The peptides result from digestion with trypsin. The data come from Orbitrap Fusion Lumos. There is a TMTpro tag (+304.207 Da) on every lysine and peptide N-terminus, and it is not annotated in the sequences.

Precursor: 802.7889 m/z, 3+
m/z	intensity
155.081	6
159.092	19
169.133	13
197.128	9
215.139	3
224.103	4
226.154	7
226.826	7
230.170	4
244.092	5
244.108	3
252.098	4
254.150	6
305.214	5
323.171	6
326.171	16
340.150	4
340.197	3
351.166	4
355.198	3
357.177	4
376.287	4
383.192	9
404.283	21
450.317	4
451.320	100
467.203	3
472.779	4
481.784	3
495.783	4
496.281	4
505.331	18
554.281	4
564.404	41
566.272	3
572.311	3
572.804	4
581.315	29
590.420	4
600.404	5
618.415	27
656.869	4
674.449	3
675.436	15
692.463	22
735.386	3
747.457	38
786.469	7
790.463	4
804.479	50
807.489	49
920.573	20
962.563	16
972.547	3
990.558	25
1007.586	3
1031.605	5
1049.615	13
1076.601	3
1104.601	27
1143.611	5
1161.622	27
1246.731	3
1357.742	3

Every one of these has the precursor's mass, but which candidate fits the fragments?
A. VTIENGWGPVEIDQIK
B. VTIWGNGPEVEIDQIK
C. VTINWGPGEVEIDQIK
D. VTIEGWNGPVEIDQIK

Answer: D

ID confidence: almost certain
Fragment assignments: y1 = 451.32 | b5 = 804.48 | y4 = 807.49 | y2 = 564.40 | b4 = 747.46 | b7 = 1104.60 | b3 = 618.42 | b8 = 1161.62 | b6 = 990.56 | y3 = 692.46 | b1 = 404.28 | y5 = 920.57 | imm W = 159.09 | b2 = 505.33 | a6 = 962.56 | int PVE = 326.17 | y3-NH3 = 675.44 | int PV-CO = 169.13 | y6 = 1049.62 | int PV = 197.13 | int GPVE = 383.19 | b5-H2O = 786.47 | int GP = 155.08 | int GPV = 254.15 | tag ion = 305.21 | b8-H2O = 1143.61 | int DQ = 244.09 | b3-H2O = 600.40 | y6-H2O = 1031.61 | int IDQ = 357.18 | int PVEID = 554.28 | y4-NH3 = 790.46 | a3 = 590.42 | a1 = 376.29 | y3-H2O = 674.45 | a7 = 1076.60 | int GW = 244.11 | b6-H2O = 972.55 | int TI = 215.14 | b10 = 1357.74